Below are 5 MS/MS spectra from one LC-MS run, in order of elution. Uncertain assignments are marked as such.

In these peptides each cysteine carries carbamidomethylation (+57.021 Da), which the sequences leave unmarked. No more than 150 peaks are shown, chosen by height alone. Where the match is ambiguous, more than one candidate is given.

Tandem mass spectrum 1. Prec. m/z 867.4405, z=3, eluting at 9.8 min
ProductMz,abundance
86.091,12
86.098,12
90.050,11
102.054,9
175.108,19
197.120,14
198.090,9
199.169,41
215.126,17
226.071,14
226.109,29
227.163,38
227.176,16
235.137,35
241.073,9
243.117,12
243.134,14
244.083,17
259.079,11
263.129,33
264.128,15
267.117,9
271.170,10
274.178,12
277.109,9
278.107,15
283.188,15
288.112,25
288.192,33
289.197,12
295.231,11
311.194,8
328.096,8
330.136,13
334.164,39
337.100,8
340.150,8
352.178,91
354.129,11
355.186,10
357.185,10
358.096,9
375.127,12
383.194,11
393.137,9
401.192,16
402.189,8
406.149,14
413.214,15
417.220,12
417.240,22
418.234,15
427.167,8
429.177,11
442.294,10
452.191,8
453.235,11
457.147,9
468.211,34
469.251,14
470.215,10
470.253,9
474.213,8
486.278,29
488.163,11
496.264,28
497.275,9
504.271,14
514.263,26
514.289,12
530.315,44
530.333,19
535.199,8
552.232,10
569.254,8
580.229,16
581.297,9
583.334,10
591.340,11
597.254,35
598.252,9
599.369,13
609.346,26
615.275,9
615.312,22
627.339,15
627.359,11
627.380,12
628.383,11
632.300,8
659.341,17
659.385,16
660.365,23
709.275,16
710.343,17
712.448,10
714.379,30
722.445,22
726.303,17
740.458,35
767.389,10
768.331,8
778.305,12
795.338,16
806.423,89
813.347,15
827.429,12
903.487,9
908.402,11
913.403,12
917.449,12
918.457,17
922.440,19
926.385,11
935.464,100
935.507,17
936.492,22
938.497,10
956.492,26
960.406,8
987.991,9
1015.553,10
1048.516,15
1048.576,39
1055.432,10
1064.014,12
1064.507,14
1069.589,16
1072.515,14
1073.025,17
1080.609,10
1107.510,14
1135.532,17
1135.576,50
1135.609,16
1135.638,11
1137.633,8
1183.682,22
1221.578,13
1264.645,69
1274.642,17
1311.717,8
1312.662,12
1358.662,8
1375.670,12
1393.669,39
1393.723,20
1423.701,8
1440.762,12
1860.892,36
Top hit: no reliable match

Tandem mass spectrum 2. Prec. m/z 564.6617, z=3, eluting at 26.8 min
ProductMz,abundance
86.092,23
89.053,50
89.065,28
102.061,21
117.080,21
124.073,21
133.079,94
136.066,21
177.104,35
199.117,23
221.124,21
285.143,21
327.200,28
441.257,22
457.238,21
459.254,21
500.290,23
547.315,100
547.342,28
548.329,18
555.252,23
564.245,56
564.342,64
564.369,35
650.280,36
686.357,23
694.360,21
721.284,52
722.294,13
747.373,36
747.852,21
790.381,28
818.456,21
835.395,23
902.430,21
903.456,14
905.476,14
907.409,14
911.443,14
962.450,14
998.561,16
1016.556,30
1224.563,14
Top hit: not identified

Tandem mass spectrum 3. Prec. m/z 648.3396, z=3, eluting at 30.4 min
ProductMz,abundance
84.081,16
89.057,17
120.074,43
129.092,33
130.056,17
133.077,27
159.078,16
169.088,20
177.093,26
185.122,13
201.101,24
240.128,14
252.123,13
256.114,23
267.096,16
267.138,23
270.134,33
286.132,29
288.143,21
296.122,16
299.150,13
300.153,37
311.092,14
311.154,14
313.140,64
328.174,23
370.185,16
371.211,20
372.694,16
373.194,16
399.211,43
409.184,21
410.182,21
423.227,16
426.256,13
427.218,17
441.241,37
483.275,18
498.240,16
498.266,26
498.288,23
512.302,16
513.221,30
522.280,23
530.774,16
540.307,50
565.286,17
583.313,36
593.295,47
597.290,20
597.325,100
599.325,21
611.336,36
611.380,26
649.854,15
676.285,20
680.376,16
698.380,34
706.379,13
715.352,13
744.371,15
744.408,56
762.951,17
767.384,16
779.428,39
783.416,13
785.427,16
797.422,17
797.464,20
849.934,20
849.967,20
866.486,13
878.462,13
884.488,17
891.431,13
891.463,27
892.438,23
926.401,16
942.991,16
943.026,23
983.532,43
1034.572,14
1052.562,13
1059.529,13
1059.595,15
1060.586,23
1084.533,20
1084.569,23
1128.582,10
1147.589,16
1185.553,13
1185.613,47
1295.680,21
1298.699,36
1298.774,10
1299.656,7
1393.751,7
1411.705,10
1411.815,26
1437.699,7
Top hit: none found

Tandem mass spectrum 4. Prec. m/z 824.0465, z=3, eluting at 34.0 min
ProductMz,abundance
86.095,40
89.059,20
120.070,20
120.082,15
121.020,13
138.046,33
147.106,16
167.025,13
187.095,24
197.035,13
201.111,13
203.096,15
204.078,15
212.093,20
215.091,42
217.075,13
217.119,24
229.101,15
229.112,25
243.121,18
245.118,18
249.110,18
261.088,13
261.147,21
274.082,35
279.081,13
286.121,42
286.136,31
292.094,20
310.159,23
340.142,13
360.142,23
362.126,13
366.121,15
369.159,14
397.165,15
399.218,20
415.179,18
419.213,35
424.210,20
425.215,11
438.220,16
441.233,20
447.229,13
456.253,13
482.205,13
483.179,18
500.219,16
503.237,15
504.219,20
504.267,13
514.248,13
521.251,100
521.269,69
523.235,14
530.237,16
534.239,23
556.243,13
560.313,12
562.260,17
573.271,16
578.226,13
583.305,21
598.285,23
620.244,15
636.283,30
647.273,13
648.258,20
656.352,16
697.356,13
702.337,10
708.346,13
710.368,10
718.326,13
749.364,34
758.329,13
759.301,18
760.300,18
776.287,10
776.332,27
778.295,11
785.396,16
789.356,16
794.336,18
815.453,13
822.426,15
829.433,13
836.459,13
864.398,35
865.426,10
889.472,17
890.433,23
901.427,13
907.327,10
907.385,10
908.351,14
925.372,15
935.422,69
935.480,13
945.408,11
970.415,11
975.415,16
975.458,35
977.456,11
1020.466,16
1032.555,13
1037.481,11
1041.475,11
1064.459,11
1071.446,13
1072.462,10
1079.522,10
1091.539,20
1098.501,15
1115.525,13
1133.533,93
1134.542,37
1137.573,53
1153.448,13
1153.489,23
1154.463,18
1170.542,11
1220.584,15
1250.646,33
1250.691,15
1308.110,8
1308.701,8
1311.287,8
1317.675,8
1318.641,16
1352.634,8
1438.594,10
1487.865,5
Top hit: FTLGDM[+15.9949]ELLDVEGVADIDPNYK
Confidence in the match: 90%
What each peak is:
Imm-L/I 86.095
Imm-F 120.082
y1 147.106
b2 249.110
y4 2+ 261.147
internal LGD 286.136
y2 310.159
internal VADI 399.218
internal ADID 415.179
b4 419.213
y3 424.210
y3 iso1 425.215
internal M[+15.9949]ELL 503.237
y4-NH3 504.219
y4 521.269
b5 534.239
y5 636.283
y6 749.364
y15-NH3 2+ 822.426
y7 864.398
y8 935.422
y10 1091.539
b10-H2O 1133.533
b10-H2O iso1 1134.542
y21-NH3 2+ 1153.489
y11 1220.584
b11 1250.646

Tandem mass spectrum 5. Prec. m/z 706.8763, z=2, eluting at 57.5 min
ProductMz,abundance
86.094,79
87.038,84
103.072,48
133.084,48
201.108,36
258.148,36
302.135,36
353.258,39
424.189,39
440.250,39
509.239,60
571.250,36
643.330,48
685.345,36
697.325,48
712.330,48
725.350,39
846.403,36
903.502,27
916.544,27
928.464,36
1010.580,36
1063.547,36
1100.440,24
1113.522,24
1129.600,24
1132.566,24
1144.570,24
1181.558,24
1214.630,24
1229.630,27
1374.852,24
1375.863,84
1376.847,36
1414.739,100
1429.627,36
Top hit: unknown

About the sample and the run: Recorded for this sample: organism: Helicobacter pylori. Proteins were cut into peptides with trypsin.